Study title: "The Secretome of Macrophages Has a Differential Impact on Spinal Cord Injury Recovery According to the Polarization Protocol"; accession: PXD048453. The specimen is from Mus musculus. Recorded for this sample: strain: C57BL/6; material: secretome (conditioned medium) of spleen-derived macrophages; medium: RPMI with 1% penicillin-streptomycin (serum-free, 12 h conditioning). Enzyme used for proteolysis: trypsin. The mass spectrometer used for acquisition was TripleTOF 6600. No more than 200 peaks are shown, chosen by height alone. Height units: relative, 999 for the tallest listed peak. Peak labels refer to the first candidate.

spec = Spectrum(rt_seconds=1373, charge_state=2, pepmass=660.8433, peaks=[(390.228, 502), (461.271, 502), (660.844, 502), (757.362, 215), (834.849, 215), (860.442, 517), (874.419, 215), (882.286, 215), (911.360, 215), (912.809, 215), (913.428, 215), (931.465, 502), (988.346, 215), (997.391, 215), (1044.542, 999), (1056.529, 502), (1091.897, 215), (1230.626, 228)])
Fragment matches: none
Candidate: unassigned
Precursor neutral mass: 1319.672 Da